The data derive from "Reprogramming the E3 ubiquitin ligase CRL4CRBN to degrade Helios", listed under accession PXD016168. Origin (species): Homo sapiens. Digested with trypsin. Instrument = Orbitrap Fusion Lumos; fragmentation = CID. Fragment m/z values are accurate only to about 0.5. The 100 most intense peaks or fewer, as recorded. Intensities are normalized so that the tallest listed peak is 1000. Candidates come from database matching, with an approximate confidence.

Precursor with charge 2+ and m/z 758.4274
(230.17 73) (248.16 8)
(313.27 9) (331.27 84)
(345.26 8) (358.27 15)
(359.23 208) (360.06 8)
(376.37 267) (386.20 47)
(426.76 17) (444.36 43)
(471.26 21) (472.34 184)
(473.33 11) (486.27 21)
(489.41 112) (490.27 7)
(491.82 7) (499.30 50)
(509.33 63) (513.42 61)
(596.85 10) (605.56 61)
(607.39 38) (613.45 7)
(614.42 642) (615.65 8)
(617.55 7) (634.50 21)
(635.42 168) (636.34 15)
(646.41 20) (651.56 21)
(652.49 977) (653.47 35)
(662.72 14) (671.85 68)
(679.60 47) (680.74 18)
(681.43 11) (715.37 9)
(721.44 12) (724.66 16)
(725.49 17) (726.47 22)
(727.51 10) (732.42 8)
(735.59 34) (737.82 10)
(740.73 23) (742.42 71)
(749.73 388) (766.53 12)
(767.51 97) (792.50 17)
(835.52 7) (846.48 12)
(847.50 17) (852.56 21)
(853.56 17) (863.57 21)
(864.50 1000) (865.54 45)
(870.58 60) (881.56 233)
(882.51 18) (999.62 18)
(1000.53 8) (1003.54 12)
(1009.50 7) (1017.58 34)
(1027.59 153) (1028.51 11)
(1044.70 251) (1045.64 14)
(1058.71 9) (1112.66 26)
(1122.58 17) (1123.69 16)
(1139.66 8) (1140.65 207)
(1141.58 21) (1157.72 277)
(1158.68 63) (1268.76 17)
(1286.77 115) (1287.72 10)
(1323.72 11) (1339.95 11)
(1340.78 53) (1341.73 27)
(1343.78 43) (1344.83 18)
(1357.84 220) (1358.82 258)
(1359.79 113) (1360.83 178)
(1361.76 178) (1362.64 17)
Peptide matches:
1. (+229.16)-ELYNDYLK(+229.16)	very strong
PTMs: a TMT 6/10/11-plex tag on the N-terminus and a TMT 6/10/11-plex tag on K8
Calculated mass: 1514.8386 Da
Bond coverage: 7 of 7
Source protein: Unhealthy ribosome biogenesis protein 2 homolog (URB2, Q14146)
Residues: 1503-1510
Ions assigned:
a1 331.27
b1 359.23
b1 isotope 360.06
y1 376.37
a2 444.36
b2 472.34
b2 isotope 473.33
y2 489.41
y2 isotope 490.27
a3 607.39
y3-H2O 634.50
b3 635.42
b3 isotope 636.34
y3 652.49
y3 isotope 653.47
precursor-H2O(2+) 749.73
y4 767.51
y5-H2O 863.57
b5 864.50
b5 isotope 865.54
y5 881.56
y5 isotope 882.51
b6 1027.59
b6 isotope 1028.51
y6 1044.70
y6 isotope 1045.64
a7 1112.66
b7 1140.65
b7 isotope 1141.58
y7 1157.72
y7 isotope 1158.68